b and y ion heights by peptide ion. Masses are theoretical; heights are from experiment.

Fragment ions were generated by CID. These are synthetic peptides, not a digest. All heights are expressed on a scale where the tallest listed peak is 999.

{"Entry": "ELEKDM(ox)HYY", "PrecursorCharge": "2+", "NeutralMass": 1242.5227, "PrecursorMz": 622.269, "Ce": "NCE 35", "masses": [345.1445,436.6840,450.2000,482.2034,500.2715,501.2053,531.7317,557.7473,615.2985,629.2388,744.2657,872.3607,899.3928,1001.4033], "heights": [588,118,294,176,235,176,999,235,176,176,235,176,470,176], "annotation": ["y2","y6++","b7++","y3","b4","y7++","b8++","y8++","b5","y4","y5","y6","b7","y7"]}

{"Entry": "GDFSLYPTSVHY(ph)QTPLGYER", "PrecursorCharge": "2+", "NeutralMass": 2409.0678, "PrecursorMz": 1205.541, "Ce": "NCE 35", "masses": [467.2249,520.2402,524.2463,637.3304,672.2927,683.3035,721.8268,734.3832,765.3428,815.8667,835.4308,864.3931,881.4039,887.3796,943.9217,945.9247,963.4894,968.4360,1002.4668,1045.9828,1067.5044,1119.5170,1177.0305,1343.5780,1442.6464,1447.5930,1529.6785,1575.6516,1630.7261,1676.6992,1727.7789,1886.8361,1890.8422,1943.8575], "heights": [20,30,120,30,30,90,20,529,70,130,200,999,20,20,20,789,120,20,150,170,40,959,30,450,100,80,170,110,140,160,959,60,90,20], "annotation": ["y3","b5","y4","y5","y10++","b6","y11++","y6","y12++","y13++","y7","y14++","b8","b15++","b16++","y15++","y8","b9","y16++","y17++","b10","y18++","y19++","y10","y11","b12","y12","b13","y13","b14","y14","b16","y15","b17"]}

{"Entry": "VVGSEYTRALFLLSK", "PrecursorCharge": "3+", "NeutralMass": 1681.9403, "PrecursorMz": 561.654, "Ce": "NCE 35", "masses": [199.1441,607.3813,670.8823,742.9090,792.4432], "heights": [40,10,10,999,60], "annotation": ["b2","y5","y11++","y13++","y14++"]}

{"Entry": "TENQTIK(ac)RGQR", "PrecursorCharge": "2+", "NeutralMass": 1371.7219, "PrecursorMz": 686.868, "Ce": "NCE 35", "masses": [231.0975,303.1775,343.7065,345.1405,360.1990,400.2485,450.7723,473.1991,514.8016,516.3001,571.8231,574.2467,636.3444,799.4897,857.4363,900.5374,1013.5374,1070.5588,1198.6174], "heights": [30,20,10,20,130,20,20,20,40,20,999,30,50,10,10,10,70,30,160], "annotation": ["b2","y2","y5++","b3","y3","y6++","y7++","b4","y8++","y4","y9++","b5","y10++","y6","b7","y7","b8","b9","b10"]}

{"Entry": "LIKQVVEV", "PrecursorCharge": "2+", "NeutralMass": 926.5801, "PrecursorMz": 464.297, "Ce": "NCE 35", "masses": [227.1754,242.1681,247.1288,341.2365,346.1973,351.2133,355.2704,405.7578,407.7553,445.2657,483.3289,573.3243,582.3973,681.4658,701.4192,810.5084,814.5033], "heights": [220,20,240,90,190,10,40,999,100,10,60,70,310,999,669,529,80], "annotation": ["b2","b4++","y2","b6++","y3","y6++","b3","b7++","y7++","y4","b4","y5","b5","b6","y6","b7","y7"]}

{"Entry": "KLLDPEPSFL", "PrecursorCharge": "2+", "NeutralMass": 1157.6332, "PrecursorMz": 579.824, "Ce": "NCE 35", "masses": [242.1863,279.1703,355.2704,366.2024,463.2551,470.2973,514.2766,567.3501,689.3505,696.3926,793.4454,804.3774,880.4775,917.4615,1027.5459], "heights": [10,160,180,10,649,400,999,20,400,719,30,310,320,40,380], "annotation": ["b2","y2","b3","y3","y4","b4","b9++","b5","y6","b6","b7","y7","b8","y8","b9"]}